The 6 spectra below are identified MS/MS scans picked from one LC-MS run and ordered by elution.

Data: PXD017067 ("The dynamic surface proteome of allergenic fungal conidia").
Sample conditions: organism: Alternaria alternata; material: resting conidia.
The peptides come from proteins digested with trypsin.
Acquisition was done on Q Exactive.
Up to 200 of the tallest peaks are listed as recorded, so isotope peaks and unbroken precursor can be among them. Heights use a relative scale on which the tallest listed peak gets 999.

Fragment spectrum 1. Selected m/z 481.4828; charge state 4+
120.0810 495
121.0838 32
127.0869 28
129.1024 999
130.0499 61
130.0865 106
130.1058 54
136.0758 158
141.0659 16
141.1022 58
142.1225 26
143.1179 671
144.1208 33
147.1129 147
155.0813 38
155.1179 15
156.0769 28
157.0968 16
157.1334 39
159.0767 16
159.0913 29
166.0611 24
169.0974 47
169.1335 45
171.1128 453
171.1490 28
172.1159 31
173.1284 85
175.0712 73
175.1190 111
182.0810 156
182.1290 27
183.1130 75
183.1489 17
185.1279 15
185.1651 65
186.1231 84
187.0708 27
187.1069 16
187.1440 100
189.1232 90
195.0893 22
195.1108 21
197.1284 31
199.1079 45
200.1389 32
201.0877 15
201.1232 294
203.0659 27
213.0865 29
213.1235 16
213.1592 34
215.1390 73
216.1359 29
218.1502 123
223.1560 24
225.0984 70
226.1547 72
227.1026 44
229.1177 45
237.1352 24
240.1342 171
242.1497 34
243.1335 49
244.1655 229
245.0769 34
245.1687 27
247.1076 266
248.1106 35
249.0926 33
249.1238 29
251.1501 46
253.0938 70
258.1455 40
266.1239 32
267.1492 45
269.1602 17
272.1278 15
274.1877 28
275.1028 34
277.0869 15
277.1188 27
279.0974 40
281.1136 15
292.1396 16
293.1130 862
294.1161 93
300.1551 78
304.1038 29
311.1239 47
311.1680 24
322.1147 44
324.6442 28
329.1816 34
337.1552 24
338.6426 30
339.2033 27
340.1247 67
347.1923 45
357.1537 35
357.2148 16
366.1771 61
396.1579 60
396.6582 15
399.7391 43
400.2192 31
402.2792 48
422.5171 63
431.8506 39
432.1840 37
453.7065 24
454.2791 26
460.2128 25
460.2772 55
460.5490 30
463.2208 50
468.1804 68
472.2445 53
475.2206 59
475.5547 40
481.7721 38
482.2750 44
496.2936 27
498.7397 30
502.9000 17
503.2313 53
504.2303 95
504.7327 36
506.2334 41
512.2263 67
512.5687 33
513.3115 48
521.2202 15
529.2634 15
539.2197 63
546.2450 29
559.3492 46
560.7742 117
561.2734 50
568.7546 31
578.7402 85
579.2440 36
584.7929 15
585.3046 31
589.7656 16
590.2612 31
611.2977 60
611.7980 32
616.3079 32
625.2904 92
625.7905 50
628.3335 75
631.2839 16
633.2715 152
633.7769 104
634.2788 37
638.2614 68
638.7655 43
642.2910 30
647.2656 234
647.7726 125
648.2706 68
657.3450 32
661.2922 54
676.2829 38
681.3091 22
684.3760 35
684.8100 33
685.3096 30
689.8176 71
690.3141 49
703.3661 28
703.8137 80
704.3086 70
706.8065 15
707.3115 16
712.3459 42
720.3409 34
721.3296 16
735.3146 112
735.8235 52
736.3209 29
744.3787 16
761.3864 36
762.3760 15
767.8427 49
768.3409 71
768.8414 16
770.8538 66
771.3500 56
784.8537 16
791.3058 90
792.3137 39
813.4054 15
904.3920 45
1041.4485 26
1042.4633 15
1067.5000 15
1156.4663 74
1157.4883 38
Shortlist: {"DSHQAHDIHDHLQVTLG": "90%"}
Formula: C81H123N27O28; Monoisotopic mass: 1921.9031 Da; Share of listed intensity explained: 18%
Peak assignments:
189.1232 → y2
203.0659 → b2
340.1247 → b3
468.1804 → b4
539.2197 → b5
676.2829 → b6
338.6426 → b6^2+
791.3058 → b7
396.1579 → b7^2+
904.3920 → b8
1041.4485 → b9
521.2202 → b9^2+
1156.4663 → b10
578.7402 → b10^2+
647.2656 → b11^2+
431.8506 → b11^3+
703.8137 → b12^2+
767.8427 → b13^2+
512.2263 → b13^3+
171.1128 → y2-H2O
322.1147 → b3-H2O
638.2614 → b11-H2O^2+
175.0712 → a2
172.1159 → y2-H2O isotope
396.6582 → b7^2+ isotope
432.1840 → b11^3+ isotope
579.2440 → b10^2+ isotope
638.7655 → b11-H2O^2+ isotope
647.7726 → b11^2+ isotope
648.2706 → b11^2+ 2nd isotope
768.3409 → b13^2+ isotope
768.8414 → b13^2+ 2nd isotope
792.3137 → b7 isotope

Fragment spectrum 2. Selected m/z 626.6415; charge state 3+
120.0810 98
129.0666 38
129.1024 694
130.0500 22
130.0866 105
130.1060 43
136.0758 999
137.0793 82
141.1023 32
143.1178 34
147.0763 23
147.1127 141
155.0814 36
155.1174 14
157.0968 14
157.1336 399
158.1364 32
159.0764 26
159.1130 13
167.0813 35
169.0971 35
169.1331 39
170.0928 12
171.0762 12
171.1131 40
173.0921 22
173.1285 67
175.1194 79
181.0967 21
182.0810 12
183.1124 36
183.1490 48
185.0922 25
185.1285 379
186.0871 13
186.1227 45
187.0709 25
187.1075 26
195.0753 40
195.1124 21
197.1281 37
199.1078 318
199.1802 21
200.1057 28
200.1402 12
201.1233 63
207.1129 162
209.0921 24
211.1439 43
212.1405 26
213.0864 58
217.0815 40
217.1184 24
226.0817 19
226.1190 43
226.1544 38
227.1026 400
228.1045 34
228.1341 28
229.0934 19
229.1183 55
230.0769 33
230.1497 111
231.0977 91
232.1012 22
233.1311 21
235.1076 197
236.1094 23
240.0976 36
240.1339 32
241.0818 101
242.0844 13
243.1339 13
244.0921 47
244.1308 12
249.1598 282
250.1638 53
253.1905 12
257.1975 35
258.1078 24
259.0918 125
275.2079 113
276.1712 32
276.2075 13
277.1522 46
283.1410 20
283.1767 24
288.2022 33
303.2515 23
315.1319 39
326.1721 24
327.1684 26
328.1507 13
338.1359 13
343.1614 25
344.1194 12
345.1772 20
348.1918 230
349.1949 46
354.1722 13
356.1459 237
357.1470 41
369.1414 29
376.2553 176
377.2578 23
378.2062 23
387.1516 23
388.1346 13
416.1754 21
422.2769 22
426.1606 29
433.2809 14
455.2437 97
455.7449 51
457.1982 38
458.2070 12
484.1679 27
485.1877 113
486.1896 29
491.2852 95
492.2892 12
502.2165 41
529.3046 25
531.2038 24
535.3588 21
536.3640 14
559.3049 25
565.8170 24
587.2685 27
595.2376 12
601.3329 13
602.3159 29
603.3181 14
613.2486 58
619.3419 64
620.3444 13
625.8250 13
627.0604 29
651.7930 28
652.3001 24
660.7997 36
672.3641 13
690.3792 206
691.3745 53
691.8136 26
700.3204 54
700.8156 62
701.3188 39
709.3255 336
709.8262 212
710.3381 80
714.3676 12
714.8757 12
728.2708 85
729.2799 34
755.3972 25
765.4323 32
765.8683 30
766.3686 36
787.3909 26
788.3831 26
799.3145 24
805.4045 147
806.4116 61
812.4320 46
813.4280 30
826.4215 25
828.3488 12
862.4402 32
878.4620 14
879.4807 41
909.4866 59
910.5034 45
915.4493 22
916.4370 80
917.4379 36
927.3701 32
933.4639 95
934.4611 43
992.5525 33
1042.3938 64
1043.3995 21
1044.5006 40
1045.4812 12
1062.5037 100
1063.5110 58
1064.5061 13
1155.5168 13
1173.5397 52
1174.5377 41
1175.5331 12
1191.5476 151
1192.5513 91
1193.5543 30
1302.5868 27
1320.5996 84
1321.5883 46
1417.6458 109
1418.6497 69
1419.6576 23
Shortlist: {"IAYLPEEEQDAQDTKK": "99%"}
Formula: C81H128N20O31; Monoisotopic mass: 1876.9054 Da; Share of listed intensity explained: 76%
Peak assignments:
147.1127 → y1
275.2079 → y2
376.2553 → y3
491.2852 → y4
619.3419 → y5
690.3792 → y6
805.4045 → y7
933.4639 → y8
1062.5037 → y9
1191.5476 → y10
1320.5996 → y11
660.7997 → y11^2+
1417.6458 → y12
709.3255 → y12^2+
765.8683 → y13^2+
185.1285 → b2
348.1918 → b3
129.1024 → y1-H2O
130.0866 → y1-NH3
257.1975 → y2-H2O
601.3329 → y5-H2O
602.3159 → y5-NH3
672.3641 → y6-H2O
787.3909 → y7-H2O
788.3831 → y7-NH3
915.4493 → y8-H2O
916.4370 → y8-NH3
1044.5006 → y9-H2O
1045.4812 → y9-NH3
1173.5397 → y10-H2O
587.2685 → y10-H2O^2+
1302.5868 → y11-H2O
651.7930 → y11-H2O^2+
700.3204 → y12-H2O^2+
700.8156 → y12-NH3^2+
157.1336 → a2
159.0764 → internal DA-CO
183.1490 → internal LP-CO
187.0709 → internal DA
199.1078 → internal PE-CO
207.1129 → internal AY-CO
209.0921 → internal PE-H2O
211.1439 → internal LP
212.1405 → internal TK-H2O
217.0815 → internal DT
227.1026 → internal PE
230.1497 → internal TK
231.0977 → internal EE-CO
235.1076 → internal AY
240.0976 → internal EQ-H2O
241.0818 → internal EE-H2O
244.0921 → internal QD
249.1598 → internal YL-CO
258.1078 → internal EQ
259.0918 → internal EE
277.1522 → internal YL
315.1319 → internal QDA
327.1684 → internal DTK-H2O
338.1359 → internal PEE-H2O
345.1772 → internal DTK
356.1459 → internal PEE
369.1414 → internal EEQ-H2O
387.1516 → internal EEQ
388.1346 → internal EEE
416.1754 → internal AQDT
485.1877 → internal PEEE
613.2486 → internal PEEEQ
728.2708 → internal PEEEQD
136.0758 → Y immonium
130.1060 → y1-H2O isotope
137.0793 → Y immonium isotope
158.1364 → a2 isotope
228.1045 → internal PE isotope
232.1012 → internal EE-CO isotope
236.1094 → internal AY isotope
242.0844 → internal EE-H2O isotope
250.1638 → internal YL-CO isotope
349.1949 → b3 isotope
357.1470 → internal PEE isotope
377.2578 → y3 isotope
486.1896 → internal PEEE isotope
492.2892 → y4 isotope
603.3181 → y5-NH3 isotope
620.3444 → y5 isotope
652.3001 → y11-H2O^2+ isotope
701.3188 → y12-NH3^2+ isotope
709.8262 → y12^2+ isotope
729.2799 → internal PEEEQD isotope
766.3686 → y13^2+ isotope
806.4116 → y7 isotope
917.4379 → y8-NH3 isotope
934.4611 → y8 isotope
1063.5110 → y9 isotope
1064.5061 → y9 2nd isotope
1174.5377 → y10-H2O isotope
1175.5331 → y10-H2O 2nd isotope
1192.5513 → y10 isotope
1193.5543 → y10 2nd isotope
1418.6497 → y12 isotope
1419.6576 → y12 2nd isotope

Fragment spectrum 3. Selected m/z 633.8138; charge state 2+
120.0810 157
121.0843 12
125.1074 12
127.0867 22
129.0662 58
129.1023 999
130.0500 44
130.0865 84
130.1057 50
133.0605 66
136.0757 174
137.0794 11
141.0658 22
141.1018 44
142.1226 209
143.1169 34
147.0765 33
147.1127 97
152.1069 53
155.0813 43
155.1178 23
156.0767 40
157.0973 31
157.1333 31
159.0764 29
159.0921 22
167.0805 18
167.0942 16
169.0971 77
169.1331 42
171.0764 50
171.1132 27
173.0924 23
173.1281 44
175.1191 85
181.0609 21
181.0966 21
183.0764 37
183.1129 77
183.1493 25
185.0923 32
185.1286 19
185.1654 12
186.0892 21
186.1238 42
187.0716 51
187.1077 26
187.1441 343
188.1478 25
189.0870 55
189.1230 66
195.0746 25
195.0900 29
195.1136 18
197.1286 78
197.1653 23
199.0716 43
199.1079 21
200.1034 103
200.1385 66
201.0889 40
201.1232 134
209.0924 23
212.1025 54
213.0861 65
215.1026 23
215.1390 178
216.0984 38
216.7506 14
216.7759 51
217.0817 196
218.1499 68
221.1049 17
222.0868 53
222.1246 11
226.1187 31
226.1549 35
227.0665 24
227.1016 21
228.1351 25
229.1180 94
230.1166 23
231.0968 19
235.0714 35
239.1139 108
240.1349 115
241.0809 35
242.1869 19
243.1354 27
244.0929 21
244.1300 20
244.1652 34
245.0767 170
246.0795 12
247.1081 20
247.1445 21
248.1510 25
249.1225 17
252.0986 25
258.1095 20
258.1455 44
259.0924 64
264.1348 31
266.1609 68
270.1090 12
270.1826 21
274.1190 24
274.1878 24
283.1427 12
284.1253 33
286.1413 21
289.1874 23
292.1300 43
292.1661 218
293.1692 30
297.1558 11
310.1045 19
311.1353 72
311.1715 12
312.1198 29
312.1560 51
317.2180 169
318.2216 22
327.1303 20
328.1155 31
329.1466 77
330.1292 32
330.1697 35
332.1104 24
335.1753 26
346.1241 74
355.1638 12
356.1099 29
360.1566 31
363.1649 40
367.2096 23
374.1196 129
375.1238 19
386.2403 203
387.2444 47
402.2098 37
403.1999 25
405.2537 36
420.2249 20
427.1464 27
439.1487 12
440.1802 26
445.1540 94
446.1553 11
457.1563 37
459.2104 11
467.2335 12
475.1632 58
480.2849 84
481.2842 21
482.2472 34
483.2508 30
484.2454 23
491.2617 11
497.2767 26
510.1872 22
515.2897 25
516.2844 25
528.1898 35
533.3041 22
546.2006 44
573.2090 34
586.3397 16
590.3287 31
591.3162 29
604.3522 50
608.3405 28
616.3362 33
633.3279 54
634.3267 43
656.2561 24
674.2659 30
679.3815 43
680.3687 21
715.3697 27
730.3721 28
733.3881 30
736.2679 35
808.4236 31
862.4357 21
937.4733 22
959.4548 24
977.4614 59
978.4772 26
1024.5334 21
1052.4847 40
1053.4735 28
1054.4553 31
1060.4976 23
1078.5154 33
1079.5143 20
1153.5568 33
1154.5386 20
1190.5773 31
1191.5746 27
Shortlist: {"ITDEEAQYKLG": "95%"}
Formula: C55H87N13O21; Monoisotopic mass: 1265.6139 Da; Share of listed intensity explained: 16%
Peak assignments:
189.1230 → y2
317.2180 → y3
480.2849 → y4
608.3405 → y5
679.3815 → y6
808.4236 → y7
937.4733 → y8
1052.4847 → y9
1153.5568 → y10
215.1390 → b2
330.1697 → b3
459.2104 → b4
1078.5154 → b9
171.1132 → y2-H2O
591.3162 → y5-NH3
197.1286 → b2-H2O
312.1560 → b3-H2O
1060.4976 → b9-H2O
187.1441 → a2
136.0757 → Y immonium
137.0794 → Y immonium isotope
188.1478 → a2 isotope
318.2216 → y3 isotope
481.2842 → y4 isotope
1079.5143 → b9 isotope

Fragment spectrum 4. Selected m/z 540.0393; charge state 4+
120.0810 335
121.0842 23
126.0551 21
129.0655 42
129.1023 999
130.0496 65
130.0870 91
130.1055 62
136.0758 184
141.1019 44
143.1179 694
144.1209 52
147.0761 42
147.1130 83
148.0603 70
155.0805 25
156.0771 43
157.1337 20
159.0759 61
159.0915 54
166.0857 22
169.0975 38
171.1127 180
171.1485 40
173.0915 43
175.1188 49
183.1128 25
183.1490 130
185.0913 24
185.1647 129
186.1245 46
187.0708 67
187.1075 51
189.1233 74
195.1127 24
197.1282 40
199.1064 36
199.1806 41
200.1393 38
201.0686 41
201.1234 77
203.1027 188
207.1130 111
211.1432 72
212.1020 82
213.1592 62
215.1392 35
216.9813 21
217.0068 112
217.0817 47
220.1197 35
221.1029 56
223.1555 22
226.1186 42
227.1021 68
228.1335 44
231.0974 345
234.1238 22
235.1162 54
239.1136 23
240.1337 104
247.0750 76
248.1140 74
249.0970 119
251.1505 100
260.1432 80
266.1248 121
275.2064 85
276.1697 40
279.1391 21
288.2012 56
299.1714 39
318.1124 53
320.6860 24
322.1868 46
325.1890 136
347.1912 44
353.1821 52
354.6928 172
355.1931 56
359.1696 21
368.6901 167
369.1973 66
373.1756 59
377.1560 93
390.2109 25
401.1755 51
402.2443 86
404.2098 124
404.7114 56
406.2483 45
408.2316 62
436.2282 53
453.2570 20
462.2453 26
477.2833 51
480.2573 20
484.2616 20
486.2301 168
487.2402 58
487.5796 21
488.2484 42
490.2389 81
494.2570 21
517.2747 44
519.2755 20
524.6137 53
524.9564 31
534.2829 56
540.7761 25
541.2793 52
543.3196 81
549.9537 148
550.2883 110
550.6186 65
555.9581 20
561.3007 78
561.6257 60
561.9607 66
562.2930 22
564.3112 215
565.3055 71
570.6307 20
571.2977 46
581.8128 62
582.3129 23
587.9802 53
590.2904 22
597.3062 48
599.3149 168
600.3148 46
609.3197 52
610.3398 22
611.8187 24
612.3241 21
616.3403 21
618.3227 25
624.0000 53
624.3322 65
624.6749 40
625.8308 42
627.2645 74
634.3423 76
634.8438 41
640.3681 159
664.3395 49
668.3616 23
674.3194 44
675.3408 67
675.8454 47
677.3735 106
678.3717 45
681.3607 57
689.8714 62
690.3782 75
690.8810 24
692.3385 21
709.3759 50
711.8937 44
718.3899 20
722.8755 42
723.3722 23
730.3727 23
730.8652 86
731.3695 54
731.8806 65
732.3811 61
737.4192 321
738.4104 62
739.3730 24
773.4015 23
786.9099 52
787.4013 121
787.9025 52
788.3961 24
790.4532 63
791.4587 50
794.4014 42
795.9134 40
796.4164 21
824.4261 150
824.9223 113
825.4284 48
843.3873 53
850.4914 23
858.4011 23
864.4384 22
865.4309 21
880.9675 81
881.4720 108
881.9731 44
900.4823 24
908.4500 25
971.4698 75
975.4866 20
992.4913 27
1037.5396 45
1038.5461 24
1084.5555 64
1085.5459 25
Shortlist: {"MDAEKVLIHPLNTESAMKK at M+2": "90%"}
Formula: C93H159N25O29S2; Monoisotopic mass: 2154.1177 Da; Share of listed intensity explained: 17%
Peak assignments:
147.1130 → y1
275.2064 → y2
406.2483 → y3
477.2833 → y4
564.3112 → y5
794.4014 → y7
908.4500 → y8
247.0750 → b2
318.1124 → b3
674.3194 → b6
787.4013 → b7
900.4823 → b8
1037.5396 → b9
519.2755 → b9^2+
681.3607 → b12^2+
731.8806 → b13^2+
129.1023 → y1-H2O
130.0870 → y1-NH3
195.1127 → y3-NH3^2+
675.3408 → y6-H2O
722.8755 → b13-H2O^2+
130.1055 → y1-H2O isotope
723.3722 → b13-H2O^2+ isotope
732.3811 → b13^2+ isotope
1038.5461 → b9 isotope

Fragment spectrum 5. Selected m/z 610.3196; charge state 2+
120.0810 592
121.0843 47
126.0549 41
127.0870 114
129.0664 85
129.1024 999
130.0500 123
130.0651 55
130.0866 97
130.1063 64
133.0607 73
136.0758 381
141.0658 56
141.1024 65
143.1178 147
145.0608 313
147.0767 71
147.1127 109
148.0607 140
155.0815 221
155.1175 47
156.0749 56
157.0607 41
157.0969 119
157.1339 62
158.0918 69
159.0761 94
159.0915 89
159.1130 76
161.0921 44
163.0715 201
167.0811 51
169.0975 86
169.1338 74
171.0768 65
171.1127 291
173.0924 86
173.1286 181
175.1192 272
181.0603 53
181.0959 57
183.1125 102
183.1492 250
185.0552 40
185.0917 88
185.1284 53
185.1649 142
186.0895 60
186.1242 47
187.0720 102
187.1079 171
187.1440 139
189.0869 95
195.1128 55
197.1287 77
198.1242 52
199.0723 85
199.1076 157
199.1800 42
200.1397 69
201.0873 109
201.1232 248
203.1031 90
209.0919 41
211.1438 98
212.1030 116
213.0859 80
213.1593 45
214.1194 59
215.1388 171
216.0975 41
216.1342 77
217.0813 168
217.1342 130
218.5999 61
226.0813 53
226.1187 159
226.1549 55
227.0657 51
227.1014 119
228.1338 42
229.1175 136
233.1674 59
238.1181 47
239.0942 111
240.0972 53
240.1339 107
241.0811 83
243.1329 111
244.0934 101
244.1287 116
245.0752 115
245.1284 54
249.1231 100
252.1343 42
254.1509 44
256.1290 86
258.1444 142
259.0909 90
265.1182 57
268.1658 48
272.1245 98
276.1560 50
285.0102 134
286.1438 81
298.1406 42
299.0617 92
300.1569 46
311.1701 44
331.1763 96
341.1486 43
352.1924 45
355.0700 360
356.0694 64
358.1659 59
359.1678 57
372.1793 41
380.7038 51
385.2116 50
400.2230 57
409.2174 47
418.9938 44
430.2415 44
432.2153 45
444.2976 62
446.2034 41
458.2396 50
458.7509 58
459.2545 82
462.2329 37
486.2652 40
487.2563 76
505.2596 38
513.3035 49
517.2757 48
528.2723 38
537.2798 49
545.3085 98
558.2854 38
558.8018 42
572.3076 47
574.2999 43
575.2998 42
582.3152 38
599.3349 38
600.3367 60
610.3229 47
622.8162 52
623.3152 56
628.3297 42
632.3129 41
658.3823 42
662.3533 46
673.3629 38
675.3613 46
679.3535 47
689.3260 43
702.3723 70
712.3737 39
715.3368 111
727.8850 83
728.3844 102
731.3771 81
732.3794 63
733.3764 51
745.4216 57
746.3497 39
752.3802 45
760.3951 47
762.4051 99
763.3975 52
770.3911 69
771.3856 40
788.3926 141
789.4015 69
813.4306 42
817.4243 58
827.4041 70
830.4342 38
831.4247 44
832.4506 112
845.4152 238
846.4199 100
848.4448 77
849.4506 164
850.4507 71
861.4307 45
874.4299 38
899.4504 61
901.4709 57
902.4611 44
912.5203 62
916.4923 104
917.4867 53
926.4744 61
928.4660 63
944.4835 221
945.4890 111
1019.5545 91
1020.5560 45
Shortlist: {"VGGPFSKDGVIGS": "99%"}
Formula: C54H86N14O18; Monoisotopic mass: 1218.6245 Da; Share of listed intensity explained: 25%
Peak assignments:
163.0715 → y2
276.1560 → y3
675.3613 → y7
762.4051 → y8
157.0969 → b2
214.1194 → b3
311.1701 → b4
458.2396 → b5
673.3629 → b7
788.3926 → b8
845.4152 → b9
944.4835 → b10
145.0608 → y2-H2O
258.1444 → y3-H2O
770.3911 → b8-H2O
827.4041 → b9-H2O
926.4744 → b10-H2O
129.1024 → a2
186.1242 → a3
430.2415 → a5
760.3951 → a8
817.4243 → a9
916.4923 → a10
610.3229 → precursor^2+
212.1030 → internal GGP
272.1245 → internal DGV
120.0810 → F immonium
121.0843 → F immonium isotope
789.4015 → b8 isotope
846.4199 → b9 isotope
945.4890 → b10 isotope

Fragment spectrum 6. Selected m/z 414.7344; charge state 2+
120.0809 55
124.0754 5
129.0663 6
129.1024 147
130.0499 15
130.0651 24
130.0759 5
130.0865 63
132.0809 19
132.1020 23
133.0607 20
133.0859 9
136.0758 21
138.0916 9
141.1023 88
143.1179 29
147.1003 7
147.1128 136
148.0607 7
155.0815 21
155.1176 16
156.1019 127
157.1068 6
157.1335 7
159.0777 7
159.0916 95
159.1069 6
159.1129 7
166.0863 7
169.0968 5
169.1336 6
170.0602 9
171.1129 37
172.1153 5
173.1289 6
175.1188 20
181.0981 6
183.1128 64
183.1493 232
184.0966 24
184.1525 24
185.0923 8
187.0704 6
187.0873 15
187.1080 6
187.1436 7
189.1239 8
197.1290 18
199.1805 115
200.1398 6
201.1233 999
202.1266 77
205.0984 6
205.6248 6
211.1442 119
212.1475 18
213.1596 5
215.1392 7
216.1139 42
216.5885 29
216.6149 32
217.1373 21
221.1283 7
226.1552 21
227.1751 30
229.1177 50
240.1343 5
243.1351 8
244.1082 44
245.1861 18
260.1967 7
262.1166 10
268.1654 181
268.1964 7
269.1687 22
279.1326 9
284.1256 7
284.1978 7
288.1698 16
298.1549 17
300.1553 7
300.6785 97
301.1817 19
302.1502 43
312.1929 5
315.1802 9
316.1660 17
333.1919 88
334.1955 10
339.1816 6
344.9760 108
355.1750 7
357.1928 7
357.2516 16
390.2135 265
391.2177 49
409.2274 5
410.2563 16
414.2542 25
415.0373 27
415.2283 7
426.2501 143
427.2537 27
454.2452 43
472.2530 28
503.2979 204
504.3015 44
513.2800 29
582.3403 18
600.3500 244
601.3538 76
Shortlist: {"DIPLGWK": "98%"}
Formula: C40H61N9O10; Monoisotopic mass: 827.4541 Da; Share of listed intensity explained: 68%
Peak assignments:
147.1128 → y1
333.1919 → y2
390.2135 → y3
503.2979 → y4
600.3500 → y5
300.6785 → y5^2+
229.1177 → b2
129.1024 → y1-H2O
130.0865 → y1-NH3
315.1802 → y2-H2O
316.1660 → y2-NH3
201.1233 → a2
143.1179 → internal LG-CO
171.1129 → internal LG
183.1493 → internal IP-CO
211.1442 → internal IP
216.1139 → internal GW-CO
244.1082 → internal GW
268.1654 → internal PLG
357.1928 → internal LGW
454.2452 → internal PLGW
159.0916 → W immonium
172.1153 → internal LG isotope
184.1525 → internal IP-CO isotope
202.1266 → a2 isotope
212.1475 → internal IP isotope
269.1687 → internal PLG isotope
301.1817 → y5^2+ isotope
334.1955 → y2 isotope
391.2177 → y3 isotope
504.3015 → y4 isotope
601.3538 → y5 isotope